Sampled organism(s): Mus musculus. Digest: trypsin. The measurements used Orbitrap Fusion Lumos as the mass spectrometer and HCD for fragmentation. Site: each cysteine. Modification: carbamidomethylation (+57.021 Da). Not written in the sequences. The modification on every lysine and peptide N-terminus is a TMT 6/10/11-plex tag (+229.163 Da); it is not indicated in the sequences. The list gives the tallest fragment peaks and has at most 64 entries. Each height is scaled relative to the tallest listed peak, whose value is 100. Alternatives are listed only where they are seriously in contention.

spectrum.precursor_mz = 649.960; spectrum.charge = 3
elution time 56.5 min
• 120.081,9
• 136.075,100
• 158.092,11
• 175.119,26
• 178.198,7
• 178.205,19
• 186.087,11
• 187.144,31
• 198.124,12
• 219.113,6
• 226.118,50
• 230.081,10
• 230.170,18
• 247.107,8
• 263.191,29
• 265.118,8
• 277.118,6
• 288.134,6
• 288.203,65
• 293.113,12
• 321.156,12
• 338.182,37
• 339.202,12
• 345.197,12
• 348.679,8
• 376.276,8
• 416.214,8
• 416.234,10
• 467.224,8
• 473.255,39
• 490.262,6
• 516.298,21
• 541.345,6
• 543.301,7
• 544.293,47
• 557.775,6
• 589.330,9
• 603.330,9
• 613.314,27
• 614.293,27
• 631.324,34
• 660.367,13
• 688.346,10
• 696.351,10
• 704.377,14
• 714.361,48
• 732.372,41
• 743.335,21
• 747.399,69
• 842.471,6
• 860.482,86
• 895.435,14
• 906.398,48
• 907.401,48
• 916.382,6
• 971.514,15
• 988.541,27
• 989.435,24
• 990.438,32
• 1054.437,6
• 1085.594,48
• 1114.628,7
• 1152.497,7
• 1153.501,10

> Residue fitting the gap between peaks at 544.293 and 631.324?
The gap is 87.031, which matches serine (S), residue mass 87.032.

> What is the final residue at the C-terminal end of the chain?
Arginine, symbol R.

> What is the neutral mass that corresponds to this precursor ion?
By the relation M = (m/z − 1.00728) × 3, M is 1946.858 Da.

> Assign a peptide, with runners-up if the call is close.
{"DAGASTYM[Oxidation]YEFEYR": "99%"}

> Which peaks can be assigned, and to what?
imm(F) at 120.08; imm(Y) at 136.08; y1-NH3 at 158.09; y1 at 175.12; intact tag at 230.17; internal TY-H2O at 247.11; internal TY at 265.12; internal EF at 277.12; internal YE at 293.11; y2-NH3 at 321.16; y2 at 338.18; b1 at 345.20; b2 at 416.23; y3 at 467.22; b3 at 473.26; a4 at 516.30; b4 at 544.29; a5 at 603.33; b5-H2O at 613.31; y4 at 614.29; b5 at 631.32; a6 at 704.38; b6-H2O at 714.36; b6 at 732.37; y5 at 743.34; b7 at 895.44; y6 at 906.40; y6 isotope at 907.40; y7-CH4SO at 989.44; y8-CH4SO at 1152.50; y8-CH4SO isotope at 1153.50